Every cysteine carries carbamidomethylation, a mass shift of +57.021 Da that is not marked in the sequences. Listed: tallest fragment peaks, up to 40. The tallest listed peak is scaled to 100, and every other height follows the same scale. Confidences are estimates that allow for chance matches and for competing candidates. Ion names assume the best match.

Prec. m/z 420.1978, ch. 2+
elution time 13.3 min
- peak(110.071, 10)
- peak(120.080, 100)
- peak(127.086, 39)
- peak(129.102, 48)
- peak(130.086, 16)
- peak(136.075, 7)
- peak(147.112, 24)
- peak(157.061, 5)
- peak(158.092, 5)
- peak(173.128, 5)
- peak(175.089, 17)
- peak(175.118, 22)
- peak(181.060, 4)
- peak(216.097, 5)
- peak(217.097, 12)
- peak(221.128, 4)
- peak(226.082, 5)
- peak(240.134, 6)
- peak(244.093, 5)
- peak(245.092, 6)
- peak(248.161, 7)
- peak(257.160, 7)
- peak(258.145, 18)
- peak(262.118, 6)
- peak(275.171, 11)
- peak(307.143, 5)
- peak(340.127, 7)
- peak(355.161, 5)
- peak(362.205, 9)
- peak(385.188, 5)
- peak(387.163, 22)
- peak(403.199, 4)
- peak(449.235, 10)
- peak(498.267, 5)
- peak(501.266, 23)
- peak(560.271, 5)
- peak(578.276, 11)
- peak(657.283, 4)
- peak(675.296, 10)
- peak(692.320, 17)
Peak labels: 147.112 y1, 275.171 y2, 362.205 y3, 449.235 y4, 578.276 y5, 692.320 y6, 262.118 b2, 129.102 y1-H2O, 130.086 y1-NH3, 257.160 y2-H2O, 258.145 y2-NH3, 560.271 y5-H2O, 675.296 y6-NH3, 245.092 b2-NH3, 216.097 int. SQ, 226.082 int. NE-H2O, 244.093 int. NE, 120.080 immonium F
Ranked matches:
1) FNESSQK: very high, 99%
Modifications: none
Chemical formula: C35H54N10O14
Calculated monoisotopic mass: 838.3821 Da
Matched intensity: 58%
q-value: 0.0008
Source protein: Serine/threonine-protein kinase N2 (PKN2, Q16513)
Residues: 261-267
Taxon: Homo sapiens

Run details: Biological source: Homo sapiens. Experimental condition: strain: HEK293T; material: cells; genotype: control vector; treatment: control (empty vector); extract: anti-Flag immunoprecipitation. Protein cleavage by trypsin. Data were collected with HCD fragmentation on Orbitrap Fusion Lumos.